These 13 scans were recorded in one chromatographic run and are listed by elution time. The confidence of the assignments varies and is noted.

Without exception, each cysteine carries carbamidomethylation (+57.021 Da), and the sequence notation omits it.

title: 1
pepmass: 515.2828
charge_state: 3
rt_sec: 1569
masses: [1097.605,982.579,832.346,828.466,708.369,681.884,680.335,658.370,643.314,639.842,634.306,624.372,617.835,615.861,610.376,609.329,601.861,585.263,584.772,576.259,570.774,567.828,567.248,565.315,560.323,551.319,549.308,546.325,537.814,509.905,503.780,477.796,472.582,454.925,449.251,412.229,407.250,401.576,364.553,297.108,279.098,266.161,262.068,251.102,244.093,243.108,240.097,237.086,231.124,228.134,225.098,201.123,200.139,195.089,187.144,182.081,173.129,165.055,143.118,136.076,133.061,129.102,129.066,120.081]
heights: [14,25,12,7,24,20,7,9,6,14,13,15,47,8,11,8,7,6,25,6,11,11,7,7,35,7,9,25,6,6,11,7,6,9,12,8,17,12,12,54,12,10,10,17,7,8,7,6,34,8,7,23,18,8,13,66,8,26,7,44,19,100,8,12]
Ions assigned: 182.081 = y1; 297.108 = y2; 639.842 = y12^2; 708.369 = y13^2; 472.582 = y13^3; 266.161 = b2; 567.828 = b11^2; 624.372 = b12^2; 681.884 = b13^2; 279.098 = y2-H2O; 615.861 = b12-NH3^2; 136.076 = imm Y
What it could be:
1) KHGSGRIKVNGIDY - 90%
Error: -0.1 ppm; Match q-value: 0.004; Protein match: Small ribosomal subunit protein uS9m (MRPS9, P82933); Organism: Homo sapiens; Residues whose order the peaks leave open: G3-G11

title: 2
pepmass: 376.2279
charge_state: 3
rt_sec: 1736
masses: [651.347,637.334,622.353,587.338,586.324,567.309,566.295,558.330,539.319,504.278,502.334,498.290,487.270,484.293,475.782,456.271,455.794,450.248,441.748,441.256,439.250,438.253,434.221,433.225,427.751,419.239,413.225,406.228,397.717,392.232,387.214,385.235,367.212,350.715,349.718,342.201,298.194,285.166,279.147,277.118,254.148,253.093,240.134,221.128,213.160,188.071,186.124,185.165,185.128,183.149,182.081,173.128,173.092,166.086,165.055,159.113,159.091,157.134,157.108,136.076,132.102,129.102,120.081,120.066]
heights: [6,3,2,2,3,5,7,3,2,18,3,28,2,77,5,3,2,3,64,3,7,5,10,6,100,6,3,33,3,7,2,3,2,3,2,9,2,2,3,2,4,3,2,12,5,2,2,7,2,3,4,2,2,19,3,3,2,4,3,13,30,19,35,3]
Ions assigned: 132.102 = y1; 342.201 = b5^2; 406.228 = b6^2; 441.748 = b7^2; 498.290 = b8^2; 397.717 = b6-NH3^2
What it could be:
1) RIQREQALL - 85%
Error: +0.0 ppm; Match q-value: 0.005; Protein match: Activating signal cointegrator 1 complex subunit 3 (ASCC3, Q8N3C0); Organism: Homo sapiens; Residues whose order the peaks leave open: R1-E5

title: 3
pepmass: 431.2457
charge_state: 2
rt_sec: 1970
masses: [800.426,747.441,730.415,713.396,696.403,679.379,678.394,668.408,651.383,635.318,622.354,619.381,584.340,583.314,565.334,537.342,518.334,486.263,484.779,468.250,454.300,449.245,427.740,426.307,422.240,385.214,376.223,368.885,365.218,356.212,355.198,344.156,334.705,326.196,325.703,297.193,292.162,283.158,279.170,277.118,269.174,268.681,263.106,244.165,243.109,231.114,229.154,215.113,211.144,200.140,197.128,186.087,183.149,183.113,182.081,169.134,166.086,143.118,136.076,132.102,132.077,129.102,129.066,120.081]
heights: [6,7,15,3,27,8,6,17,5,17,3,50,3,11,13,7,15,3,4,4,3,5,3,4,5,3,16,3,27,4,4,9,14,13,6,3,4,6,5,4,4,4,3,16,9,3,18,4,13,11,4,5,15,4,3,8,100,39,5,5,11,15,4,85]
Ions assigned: 166.086 = y1; 279.170 = y2; 376.223 = y3; 385.214 = b3; 486.263 = b4; 583.314 = b5; 292.162 = b5^2; 696.403 = b6; 468.250 = b4-H2O; 283.158 = b5-H2O^2; 678.394 = b6-H2O; 679.379 = b6-NH3; 668.408 = a6; 422.240 = prec-H2O^2; 120.081 = imm F
What it could be:
1) RLDTPIF - 60%
2) NQLQVIF - 10%
The fragments do not clearly separate these candidates.

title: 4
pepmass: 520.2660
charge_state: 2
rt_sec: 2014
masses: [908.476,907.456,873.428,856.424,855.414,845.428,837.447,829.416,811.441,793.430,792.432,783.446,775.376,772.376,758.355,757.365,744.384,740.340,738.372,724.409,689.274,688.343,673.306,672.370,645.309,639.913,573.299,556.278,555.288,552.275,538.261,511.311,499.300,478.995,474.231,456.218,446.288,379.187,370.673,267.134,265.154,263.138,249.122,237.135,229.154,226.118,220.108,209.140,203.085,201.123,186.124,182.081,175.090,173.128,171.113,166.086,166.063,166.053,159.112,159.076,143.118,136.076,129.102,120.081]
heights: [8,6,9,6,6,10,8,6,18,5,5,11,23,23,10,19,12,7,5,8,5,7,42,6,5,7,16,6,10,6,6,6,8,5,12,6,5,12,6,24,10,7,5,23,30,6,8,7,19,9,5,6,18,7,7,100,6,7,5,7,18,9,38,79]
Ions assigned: 166.086 = y1; 265.154 = y2; 738.372 = y7; 837.447 = y8; 908.476 = y9; 203.085 = b2; 688.343 = b7; 775.376 = b8; 757.365 = b8-H2O; 758.355 = b8-NH3; 379.187 = b8-H2O^2; 175.090 = a2; 120.081 = imm F
What it could be:
1) MAVKSNGSVF - 95%
Error: +0.6 ppm; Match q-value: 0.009; Protein match: ATP-dependent RNA helicase DHX30 (DHX30, Q7L2E3); Organism: Homo sapiens; Residues whose order the peaks leave open: K4-G7

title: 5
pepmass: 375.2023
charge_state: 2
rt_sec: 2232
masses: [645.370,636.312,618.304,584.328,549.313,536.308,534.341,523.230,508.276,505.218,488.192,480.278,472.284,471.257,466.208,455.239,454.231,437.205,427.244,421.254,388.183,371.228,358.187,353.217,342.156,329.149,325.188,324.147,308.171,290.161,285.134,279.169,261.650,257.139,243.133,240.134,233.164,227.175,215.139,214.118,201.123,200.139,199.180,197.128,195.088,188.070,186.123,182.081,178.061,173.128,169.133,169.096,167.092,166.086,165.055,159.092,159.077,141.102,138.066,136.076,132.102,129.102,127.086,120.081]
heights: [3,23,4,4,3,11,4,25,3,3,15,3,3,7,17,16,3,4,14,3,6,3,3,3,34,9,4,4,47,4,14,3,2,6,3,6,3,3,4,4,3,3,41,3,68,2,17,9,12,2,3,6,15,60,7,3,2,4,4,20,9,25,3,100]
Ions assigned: -
What it could be: unknown

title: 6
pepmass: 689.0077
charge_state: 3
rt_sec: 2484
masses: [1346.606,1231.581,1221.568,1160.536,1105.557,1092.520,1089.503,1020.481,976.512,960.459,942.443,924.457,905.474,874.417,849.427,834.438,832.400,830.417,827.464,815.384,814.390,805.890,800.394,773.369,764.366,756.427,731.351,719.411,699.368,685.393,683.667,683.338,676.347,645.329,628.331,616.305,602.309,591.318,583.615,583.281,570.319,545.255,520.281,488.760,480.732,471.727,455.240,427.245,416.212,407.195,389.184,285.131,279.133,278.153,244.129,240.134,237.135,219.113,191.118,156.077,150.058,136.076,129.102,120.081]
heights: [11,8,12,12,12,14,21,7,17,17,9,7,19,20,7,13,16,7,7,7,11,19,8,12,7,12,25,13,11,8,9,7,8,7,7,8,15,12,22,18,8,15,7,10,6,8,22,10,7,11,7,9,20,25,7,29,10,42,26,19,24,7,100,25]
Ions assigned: -
What it could be: unassigned

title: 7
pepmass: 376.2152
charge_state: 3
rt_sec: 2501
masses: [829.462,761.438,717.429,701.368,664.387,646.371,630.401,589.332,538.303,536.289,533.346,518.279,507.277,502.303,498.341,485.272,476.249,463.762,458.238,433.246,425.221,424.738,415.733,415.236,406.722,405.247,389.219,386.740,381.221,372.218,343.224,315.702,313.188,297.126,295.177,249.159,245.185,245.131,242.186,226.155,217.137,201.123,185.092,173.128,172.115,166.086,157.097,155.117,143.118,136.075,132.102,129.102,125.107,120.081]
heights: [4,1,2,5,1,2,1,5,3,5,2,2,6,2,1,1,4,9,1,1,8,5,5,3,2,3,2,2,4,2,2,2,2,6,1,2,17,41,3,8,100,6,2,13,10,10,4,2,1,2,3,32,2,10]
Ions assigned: 166.086 = y1; 297.126 = y2; 425.221 = y3; 538.303 = y4; 701.368 = y5; 829.462 = y6; 415.236 = y6^2; 463.762 = y7^2; 507.277 = y8^2; 201.123 = b2; 589.332 = b5; 406.722 = y6-NH3^2; 173.128 = a2; 295.177 = int SPK-H2O; 313.188 = int SPK; 389.219 = int PKY; 405.247 = int KYI; 476.249 = int SPKY; 502.303 = int PKYI; 533.346 = int KYIK; 536.289 = int YIKM; 630.401 = int PKYIK; 761.438 = int PKYIKM; 120.081 = imm F; 136.075 = imm Y
What it could be:
1) LSPKYIKMF - 99%
Error: -1.7 ppm; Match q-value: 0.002; Protein match: Eukaryotic initiation factor 4A-I (EIF4A1, P60842); Organism: Homo sapiens; Residues whose order the peaks leave open: none

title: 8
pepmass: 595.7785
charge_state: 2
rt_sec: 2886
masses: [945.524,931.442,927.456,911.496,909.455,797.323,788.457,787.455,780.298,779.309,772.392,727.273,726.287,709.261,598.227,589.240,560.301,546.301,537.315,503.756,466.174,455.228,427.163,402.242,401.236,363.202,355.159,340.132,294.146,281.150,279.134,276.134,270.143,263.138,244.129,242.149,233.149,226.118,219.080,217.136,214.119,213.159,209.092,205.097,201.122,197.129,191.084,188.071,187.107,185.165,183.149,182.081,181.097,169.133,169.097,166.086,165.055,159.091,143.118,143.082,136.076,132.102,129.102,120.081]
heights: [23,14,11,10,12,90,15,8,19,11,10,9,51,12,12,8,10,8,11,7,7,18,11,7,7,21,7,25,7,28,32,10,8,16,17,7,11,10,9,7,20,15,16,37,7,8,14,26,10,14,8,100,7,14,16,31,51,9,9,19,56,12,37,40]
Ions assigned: 182.081 = y1; 281.150 = y2; 209.092 = b2; 340.132 = b3; 427.163 = b4; 598.227 = b6; 726.287 = b7; 797.323 = b8; 263.138 = y2-H2O; 191.084 = b2-H2O; 466.174 = b5-H2O; 709.261 = b7-NH3; 779.309 = b8-H2O; 780.298 = b8-NH3; 181.097 = a2; 136.076 = imm Y
What it could be:
1) (-17.03)-QPMSGNQALVY - 99%
Error: -1.1 ppm; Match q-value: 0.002; Protein match: Protein PRRC2B (PRRC2B, Q5JSZ5); Organism: Homo sapiens; Residues whose order the peaks leave open: Q1-P2, G5-N6

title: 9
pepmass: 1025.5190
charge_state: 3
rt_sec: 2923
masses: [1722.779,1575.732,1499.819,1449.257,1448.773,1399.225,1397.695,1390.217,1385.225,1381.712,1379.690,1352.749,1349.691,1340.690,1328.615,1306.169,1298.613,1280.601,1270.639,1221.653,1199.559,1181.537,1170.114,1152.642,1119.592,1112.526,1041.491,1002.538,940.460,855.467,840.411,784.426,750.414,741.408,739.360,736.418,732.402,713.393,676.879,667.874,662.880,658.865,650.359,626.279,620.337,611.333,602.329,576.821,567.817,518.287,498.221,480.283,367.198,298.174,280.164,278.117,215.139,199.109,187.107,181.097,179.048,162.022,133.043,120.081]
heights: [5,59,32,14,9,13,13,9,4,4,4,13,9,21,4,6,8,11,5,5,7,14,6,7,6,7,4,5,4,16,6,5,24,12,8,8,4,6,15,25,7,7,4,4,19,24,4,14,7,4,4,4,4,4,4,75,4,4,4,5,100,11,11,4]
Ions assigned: -
What it could be: no peptide assigned

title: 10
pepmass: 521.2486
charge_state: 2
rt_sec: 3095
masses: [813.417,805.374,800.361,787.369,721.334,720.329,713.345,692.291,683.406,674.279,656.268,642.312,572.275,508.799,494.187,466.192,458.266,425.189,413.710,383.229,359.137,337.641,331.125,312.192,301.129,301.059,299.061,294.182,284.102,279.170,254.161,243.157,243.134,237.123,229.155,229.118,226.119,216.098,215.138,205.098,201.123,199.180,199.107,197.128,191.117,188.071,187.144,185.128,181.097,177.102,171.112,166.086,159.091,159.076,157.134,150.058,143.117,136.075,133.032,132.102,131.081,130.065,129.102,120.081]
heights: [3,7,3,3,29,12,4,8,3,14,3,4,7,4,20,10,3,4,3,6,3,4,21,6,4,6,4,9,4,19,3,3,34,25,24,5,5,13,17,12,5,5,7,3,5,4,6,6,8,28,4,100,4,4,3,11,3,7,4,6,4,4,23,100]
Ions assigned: 166.086 = y1; 237.123 = y2; 216.098 = b2; 331.125 = b3; 494.187 = b4; 692.291 = b6; 805.374 = b7; 674.279 = b6-H2O; 787.369 = b7-H2O; 466.192 = a4; 157.134 = int LA-CO; 171.112 = int PT-CO; 181.097 = int PT-H2O; 185.128 = int LA; 187.144 = int TL-CO; 197.128 = int TL-H2O; 199.107 = int PT; 215.138 = int TL; 294.182 = int PTL-H2O; 312.192 = int PTL; 383.229 = int PTLA; 120.081 = imm F; 136.075 = imm Y
What it could be:
1) SQDYPTLAF - 98%
Error: +1.1 ppm; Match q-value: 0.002; Protein match: Nucleolar GTP-binding protein 2 (GNL2, Q13823); Organism: Homo sapiens; Residues whose order the peaks leave open: S1-Q2, P5-T6

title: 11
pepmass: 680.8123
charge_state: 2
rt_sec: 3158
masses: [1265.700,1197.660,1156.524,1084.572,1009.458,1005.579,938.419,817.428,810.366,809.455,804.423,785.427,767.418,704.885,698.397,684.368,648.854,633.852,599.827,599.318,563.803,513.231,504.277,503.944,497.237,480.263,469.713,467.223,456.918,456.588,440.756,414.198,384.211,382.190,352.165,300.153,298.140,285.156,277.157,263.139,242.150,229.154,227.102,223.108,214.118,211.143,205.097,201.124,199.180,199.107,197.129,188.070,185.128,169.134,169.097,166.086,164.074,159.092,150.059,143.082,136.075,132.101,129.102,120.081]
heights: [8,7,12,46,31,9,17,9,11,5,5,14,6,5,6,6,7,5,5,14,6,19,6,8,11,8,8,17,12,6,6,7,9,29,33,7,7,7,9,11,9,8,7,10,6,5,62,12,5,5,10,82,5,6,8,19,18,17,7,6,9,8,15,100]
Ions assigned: 205.097 = y1; 352.165 = y2; 382.190 = b3; 513.231 = b4; 810.366 = b7; 938.419 = b8; 469.713 = b8^2; 1009.458 = b9; 1156.524 = b10; 298.140 = int PAE; 497.237 = int PAEQA; 120.081 = imm F; 159.092 = imm W
What it could be:
1) LMHMPAEQAFW - 98%
Error: -0.3 ppm; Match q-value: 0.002; Residues whose order the peaks leave open: L1-H3, P5-E7

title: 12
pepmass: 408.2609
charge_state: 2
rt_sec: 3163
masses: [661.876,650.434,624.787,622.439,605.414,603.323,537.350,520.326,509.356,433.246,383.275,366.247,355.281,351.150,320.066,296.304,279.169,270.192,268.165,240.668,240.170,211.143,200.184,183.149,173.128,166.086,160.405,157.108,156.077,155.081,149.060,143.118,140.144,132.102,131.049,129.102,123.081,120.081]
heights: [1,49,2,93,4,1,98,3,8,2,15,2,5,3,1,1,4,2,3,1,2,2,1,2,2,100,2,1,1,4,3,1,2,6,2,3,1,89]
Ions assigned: 166.086 = y1; 279.169 = y2; 433.246 = y4; 270.192 = b2; 383.275 = b3; 240.668 = b4^2; 537.350 = b5; 650.434 = b6; 366.247 = b3-NH3; 520.326 = b5-NH3; 355.281 = a3; 509.356 = a5; 622.439 = a6; 155.081 = int PG; 183.149 = int LP-CO; 211.143 = int LP; 268.165 = int LPG; 120.081 = imm F
What it could be:
1) RLLPGIF - 90%
Error: +0.9 ppm; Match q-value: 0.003; Protein match: 7-dehydrocholesterol reductase (DHCR7, Q9UBM7); Organism: Homo sapiens; Residues whose order the peaks leave open: R1-L2

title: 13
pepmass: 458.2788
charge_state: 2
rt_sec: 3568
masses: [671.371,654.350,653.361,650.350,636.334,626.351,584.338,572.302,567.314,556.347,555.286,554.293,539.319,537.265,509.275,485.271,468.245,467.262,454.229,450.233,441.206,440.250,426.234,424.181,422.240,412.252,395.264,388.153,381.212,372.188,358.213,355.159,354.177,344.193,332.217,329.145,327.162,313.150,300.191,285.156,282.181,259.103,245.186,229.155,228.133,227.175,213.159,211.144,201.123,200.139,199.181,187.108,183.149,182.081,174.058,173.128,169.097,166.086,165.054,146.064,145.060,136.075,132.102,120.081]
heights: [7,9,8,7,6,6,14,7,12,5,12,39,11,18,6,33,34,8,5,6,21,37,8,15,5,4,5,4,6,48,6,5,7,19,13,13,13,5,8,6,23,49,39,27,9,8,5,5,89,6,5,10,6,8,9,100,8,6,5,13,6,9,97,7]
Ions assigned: 132.102 = y1; 245.186 = y2; 332.217 = y3; 145.060 = b2; 259.103 = b3; 372.188 = b4; 485.271 = b5; 584.338 = b6; 671.371 = b7; 227.175 = y2-H2O; 354.177 = b4-H2O; 355.159 = b4-NH3; 467.262 = b5-H2O; 468.245 = b5-NH3; 567.314 = b6-NH3; 653.361 = b7-H2O; 654.350 = b7-NH3; 344.193 = a4; 556.347 = a6; 282.181 = int LVS-H2O; 285.156 = int GNL; 300.191 = int LVS
What it could be:
1) SGNLLVSLL - 99%
Error: -0.7 ppm; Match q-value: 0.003; Protein match: Protein transport protein Sec61 subunit alpha isoform 1 (SEC61A1, P61619); Organism: Homo sapiens; Residues whose order the peaks leave open: S1-G2

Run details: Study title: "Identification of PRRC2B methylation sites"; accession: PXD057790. Taxonomy: Homo sapiens. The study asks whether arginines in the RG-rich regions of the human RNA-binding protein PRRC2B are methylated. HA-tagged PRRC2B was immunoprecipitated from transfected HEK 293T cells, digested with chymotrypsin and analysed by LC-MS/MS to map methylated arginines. Anti-HA immunoprecipitation from HEK 293T cells; S-trap digestion with chymotrypsin, reduction and alkylation, Oasis HLB cleanup; nanoAcquity nanoLC on Q Exactive Plus, DDA Top10; Proteome Discoverer search for arginine methylation. Recorded for this sample: strain: HEK 293T; extract: chymotrypsin digest. Peptides were produced with chymotrypsin as the protease. Fragmentation method: HCD.